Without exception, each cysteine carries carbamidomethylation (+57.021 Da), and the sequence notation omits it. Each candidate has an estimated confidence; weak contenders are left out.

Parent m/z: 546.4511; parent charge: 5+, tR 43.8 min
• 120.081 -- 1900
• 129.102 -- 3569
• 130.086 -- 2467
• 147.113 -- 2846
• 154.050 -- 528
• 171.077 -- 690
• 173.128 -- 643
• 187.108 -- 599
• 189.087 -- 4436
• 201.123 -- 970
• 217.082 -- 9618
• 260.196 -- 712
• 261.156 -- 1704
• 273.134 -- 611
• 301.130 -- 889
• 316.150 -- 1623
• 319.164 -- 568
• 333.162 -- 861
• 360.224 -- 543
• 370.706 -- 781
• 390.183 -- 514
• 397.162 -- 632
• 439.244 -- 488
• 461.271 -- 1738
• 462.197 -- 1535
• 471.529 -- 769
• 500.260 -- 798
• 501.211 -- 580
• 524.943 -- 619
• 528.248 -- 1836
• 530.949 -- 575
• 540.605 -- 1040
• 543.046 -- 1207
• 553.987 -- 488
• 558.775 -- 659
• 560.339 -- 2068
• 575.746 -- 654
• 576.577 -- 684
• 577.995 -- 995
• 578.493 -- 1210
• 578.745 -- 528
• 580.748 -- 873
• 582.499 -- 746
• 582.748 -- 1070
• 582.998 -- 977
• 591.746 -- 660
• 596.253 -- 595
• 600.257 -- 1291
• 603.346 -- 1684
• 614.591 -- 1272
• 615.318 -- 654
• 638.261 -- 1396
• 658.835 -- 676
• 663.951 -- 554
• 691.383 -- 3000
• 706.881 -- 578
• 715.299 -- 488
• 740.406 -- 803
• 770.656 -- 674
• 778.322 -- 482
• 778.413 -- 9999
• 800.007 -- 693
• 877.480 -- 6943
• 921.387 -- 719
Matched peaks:
y1 +K	147.113
y2 +L	260.196
y6	603.346
y7 +H	740.406
y7 2+	370.706
y10 2+ +DNF	558.775
y11 2+ +L	615.318
y12 2+ +S	658.835
b2 +HY	301.130
b5 2+ +NLH	333.162
b6 2+ +N	390.183
b9 2+ +EHD	580.748
b10 2+ +D	638.261
b11 3+ +H	471.529
b14 3+ +SLD	576.577
b15 2+ +N	921.387
b15 3+	614.591
b20 3+	800.007
y1-H2O	129.102
y1-NH3	130.086
b3-H2O	397.162
a2	273.134
parent-NH3 5+	543.046
internal SLD	316.150
imm. F	120.081
Candidate: HYNLHNEHDDHSLDNFHSNAALK, probability 99%
Modifications: none | Chemical formula: C117H166N38O39 | Share of listed intensity explained: 32% | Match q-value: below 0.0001 | From protein: Uncharacterized protein LOC113499333 (LOC113499333, A0A7E5W4M8) | Organism: Trichoplusia ni | Observed mass: 2727.219 Da | Order taken from the database: H1-Y2, N3-H5, E7-D9, S18-A20

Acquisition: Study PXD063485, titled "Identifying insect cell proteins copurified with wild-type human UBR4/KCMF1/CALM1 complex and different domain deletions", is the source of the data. The sample originates from Trichoplusia ni. Cleavage enzyme: trypsin. These are HCD spectra acquired on Orbitrap Exploris 480.